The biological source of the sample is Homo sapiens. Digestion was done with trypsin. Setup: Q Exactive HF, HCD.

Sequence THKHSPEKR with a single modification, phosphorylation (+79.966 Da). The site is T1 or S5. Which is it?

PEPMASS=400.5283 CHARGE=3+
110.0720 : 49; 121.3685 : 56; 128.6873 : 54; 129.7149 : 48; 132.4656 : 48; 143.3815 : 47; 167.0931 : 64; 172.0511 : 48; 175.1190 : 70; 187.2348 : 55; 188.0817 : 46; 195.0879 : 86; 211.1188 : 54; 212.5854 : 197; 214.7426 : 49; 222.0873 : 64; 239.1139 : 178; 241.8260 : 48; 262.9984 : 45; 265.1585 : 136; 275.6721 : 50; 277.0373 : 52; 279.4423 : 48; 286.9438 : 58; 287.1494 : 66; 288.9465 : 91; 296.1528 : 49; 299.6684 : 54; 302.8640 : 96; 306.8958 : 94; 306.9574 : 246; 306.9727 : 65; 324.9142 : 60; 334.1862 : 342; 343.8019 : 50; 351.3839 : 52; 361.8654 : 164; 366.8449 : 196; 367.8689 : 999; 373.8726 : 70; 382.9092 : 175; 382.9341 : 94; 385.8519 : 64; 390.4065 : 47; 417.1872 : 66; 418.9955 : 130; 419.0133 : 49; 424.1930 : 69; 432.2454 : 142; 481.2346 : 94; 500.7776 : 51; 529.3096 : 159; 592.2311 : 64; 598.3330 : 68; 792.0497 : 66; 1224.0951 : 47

The modification sits at S5, so the peptide is THKHS(+79.97)PEKR. The assignment to S5 agrees with b2 at 239.1139, y6^2+ at 417.1872 and y7^2+ at 481.2346, while the assignment to T1 does not.

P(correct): 99%
Peak labels:
110.0720,imm. H
175.1190,y1
211.1188,a2
239.1139,b2
265.1585,y4^2+
287.1494,b5-98^2+
299.6684,y5-98^2+
366.8449,y8^3+
367.8689,precursor-98^3+
417.1872,y6^2+
432.2454,y7-98^2+
481.2346,y7^2+
500.7776,y8-98^2+
529.3096,y4
598.3330,y5-98